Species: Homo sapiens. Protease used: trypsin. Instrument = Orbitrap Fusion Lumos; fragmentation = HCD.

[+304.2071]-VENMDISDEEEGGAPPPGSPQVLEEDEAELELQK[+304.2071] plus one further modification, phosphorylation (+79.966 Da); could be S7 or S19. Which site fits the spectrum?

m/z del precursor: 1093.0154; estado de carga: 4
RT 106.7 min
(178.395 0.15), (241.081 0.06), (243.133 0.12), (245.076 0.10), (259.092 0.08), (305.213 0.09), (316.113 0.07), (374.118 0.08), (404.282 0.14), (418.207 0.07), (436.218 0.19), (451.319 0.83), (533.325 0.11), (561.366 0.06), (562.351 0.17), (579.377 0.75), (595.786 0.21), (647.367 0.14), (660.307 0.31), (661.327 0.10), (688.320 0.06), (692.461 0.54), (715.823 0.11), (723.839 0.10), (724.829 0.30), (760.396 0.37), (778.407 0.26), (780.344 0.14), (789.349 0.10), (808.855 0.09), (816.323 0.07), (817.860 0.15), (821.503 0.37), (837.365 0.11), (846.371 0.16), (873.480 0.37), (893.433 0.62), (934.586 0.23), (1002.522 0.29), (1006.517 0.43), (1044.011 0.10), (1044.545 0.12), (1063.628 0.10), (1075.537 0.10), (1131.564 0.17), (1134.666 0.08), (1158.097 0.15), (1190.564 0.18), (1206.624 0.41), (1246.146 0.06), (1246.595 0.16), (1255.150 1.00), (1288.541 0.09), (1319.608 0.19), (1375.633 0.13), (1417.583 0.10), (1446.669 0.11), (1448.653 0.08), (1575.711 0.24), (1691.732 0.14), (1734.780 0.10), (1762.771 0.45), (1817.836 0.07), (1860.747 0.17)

The site that agrees with y19(2+) at 1206.624, y20(2+) at 1255.150 and b14 at 1860.747 is S7 and not S19. The residue carrying it is S7: [+304.2071]-VENMDIS[+79.9663]DEEEGGAPPPGSPQVLEEDEAELELQK[+304.2071].

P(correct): 0.99
Identified fragments: [(1255.150, "y20(2+)"), (451.319, "y1"), (579.377, "y2"), (893.433, "b5"), (692.461, "y3"), (1762.771, "b14-98"), (1006.517, "b6"), (1206.624, "y19(2+)"), (821.503, "y4"), (760.396, "b4-18"), (778.407, "b4"), (934.586, "y5"), (436.218, "internal PPPGS"), (1319.608, "b9-98"), (1190.564, "b8-98"), (562.351, "y2-17"), (1860.747, "b14"), (1158.097, "y18(2+)"), (404.282, "b1"), (647.367, "b3"), (1691.732, "b13-98"), (243.133, "internal LE"), (533.325, "b2"), (1063.628, "y6"), (1417.583, "b9"), (245.076, "internal DE"), (1075.537, "b7-98"), (305.213, "cleaved tag"), (1288.541, "b8"), (1448.653, "b10-98"), (374.118, "internal DEE"), (259.092, "internal EE"), (1134.666, "y7"), (316.113, "internal EEG"), (561.366, "y2-18"), (241.081, "internal EE-18"), (1246.146, "y20-18(2+)")]